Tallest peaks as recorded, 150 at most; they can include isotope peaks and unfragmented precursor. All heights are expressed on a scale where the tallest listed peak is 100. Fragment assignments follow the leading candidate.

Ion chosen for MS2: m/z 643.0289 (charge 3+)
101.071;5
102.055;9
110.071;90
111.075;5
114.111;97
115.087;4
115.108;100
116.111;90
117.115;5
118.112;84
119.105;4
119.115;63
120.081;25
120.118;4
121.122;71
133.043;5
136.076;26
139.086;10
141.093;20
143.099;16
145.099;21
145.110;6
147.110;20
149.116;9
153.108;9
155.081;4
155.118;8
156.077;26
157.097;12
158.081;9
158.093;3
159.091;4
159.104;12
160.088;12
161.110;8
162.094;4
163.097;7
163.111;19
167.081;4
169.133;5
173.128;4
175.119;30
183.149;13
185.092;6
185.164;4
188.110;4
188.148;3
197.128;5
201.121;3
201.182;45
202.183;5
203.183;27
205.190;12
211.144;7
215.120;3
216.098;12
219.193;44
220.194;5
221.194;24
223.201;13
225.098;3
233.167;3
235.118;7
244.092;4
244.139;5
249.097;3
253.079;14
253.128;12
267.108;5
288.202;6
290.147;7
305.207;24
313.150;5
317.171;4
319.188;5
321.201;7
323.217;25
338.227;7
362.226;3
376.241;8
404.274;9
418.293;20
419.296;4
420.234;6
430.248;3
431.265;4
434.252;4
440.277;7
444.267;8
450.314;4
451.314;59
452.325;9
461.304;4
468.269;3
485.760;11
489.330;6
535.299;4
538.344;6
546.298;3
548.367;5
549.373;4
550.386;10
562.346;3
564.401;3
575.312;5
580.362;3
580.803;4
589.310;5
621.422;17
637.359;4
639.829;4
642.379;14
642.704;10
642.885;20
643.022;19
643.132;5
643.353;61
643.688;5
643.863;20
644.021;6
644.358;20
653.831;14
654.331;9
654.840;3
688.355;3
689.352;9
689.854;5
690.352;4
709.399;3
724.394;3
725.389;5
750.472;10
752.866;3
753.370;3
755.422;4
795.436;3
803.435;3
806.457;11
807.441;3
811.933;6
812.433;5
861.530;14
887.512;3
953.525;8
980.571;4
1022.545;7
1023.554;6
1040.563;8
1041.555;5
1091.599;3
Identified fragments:
y1 +K[iTRAQ8plex]: 451.314
y2 +V: 550.386
y3 +A: 621.422
y4 +E: 750.472
y5 +H: 887.512
y5^2: 444.267
b1 +[iTRAQ8plex]-L: 418.293
b2 +A: 489.330
b5 +TSE: 806.457
b6 +F: 953.525
b7 +S: 1040.563
b8^2 +H: 589.310
b9^2 +E: 653.831
b10^2 +A: 689.352
b7-18: 1022.545
precursor-17^3: 637.359
immonium E: 102.055
immonium H: 110.071
reporter ion: 114.111
reporter ion: 115.108
reporter ion: 116.111
reporter ion: 117.115
reporter ion: 118.112
reporter ion: 119.105
reporter ion: 119.115
reporter ion: 120.118
reporter ion: 121.122
immonium H iso1: 111.075
b1 iso1: 419.296
b9^2 iso1: 654.331
b10^2 iso1: 689.854
b10^2 iso2: 690.352
b7-18 iso1: 1023.554
Proposed peptide: [iTRAQ8plex]-LATSEFSHEAVK[iTRAQ8plex]
Estimated confidence: 0.99
Modified residues: an iTRAQ 8-plex tag on the N-terminus and an iTRAQ 8-plex tag on K12
Backbone bonds with an ion: 9 of 11
Taxon: Penaeus vannamei
Measured neutral mass: 1926.065 Da
Termini: one end was not made by the enzyme

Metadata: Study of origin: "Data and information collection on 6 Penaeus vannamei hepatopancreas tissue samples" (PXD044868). Sample: Penaeus vannamei. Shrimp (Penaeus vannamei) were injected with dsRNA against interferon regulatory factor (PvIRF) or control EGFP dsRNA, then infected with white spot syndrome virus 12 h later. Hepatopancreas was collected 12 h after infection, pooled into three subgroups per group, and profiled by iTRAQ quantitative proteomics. Sample conditions: material: hepatopancreas; treatment: white spot syndrome virus infection; time: 12 h post infection. For digestion, trypsin was used. The spectra were recorded on Q Exactive HF.